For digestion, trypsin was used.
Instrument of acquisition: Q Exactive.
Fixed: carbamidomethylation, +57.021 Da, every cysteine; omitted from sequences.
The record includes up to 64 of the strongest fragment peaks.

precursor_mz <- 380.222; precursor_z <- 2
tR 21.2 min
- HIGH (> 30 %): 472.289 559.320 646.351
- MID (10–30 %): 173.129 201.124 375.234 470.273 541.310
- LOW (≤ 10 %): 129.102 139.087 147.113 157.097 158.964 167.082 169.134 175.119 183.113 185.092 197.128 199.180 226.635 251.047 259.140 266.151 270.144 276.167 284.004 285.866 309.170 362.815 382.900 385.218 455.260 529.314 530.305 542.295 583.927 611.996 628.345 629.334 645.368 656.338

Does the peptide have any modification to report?
No.

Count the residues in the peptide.
7 amino acid residues.

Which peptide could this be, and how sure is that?
ISSPVTR - near certain

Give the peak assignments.
157.097: int(SP-CO) | 167.082: int(SP-H2O) | 169.134: int(PV-CO) | 173.129: a(2) | 175.119: y(1) | 183.113: b(2)-H2O | 185.092: int(SP) | 197.128: int(PV) | 201.124: b(2) | 259.140: y(2)-NH3 | 270.144: b(3)-H2O | 276.167: y(2) | 375.234: y(3) | 455.260: y(4)-NH3 | 472.289: y(4) | 541.310: y(5)-H2O | 542.295: y(5)-NH3 | 559.320: y(5) | 628.345: y(6)-H2O | 646.351: y(6)

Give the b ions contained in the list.
b2.

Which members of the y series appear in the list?
y1, y2, y3, y4, y5 and y6.

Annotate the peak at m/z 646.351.
The peak at m/z 646.351 is the ion y(6), which here means the last 6 residues (SSPVTR), charge 1+.